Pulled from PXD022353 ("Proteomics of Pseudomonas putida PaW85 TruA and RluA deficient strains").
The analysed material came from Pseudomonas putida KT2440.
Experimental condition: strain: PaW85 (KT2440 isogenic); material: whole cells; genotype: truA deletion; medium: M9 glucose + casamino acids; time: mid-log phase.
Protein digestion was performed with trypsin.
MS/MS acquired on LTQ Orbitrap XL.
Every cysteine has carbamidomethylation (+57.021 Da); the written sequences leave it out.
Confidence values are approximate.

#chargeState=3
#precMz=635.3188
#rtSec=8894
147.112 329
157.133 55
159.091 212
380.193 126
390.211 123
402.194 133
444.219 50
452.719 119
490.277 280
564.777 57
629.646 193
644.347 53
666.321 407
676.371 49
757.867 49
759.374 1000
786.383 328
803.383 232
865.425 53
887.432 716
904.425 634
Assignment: VRFSPGDQITHFEGWK (secure, 99%)
Modified residues: none
Molecular formula: C88H126N24O24
Theoretical neutral mass: 1902.9377 Da
Error: -1.6 ppm
Share of listed intensity explained: 97%
Backbone bonds with an ion: 10 of 15
Observed mass: 1902.935 Da
Interpreted peaks: y1 at 147.112, Imm-W at 159.091, b7^2+ at 380.193, y3 at 390.211, y6^2+ at 402.194, b8^2+ at 444.219, y7^2+ at 452.719, b4 at 490.277, y9-NH3^2+ at 564.777, precursor-NH3^3+ at 629.646, b6 at 644.347, y5 at 666.321, b13^2+ at 757.867, b7 at 759.374, b14^2+ at 786.383, y6 at 803.383, b8 at 887.432, y7 at 904.425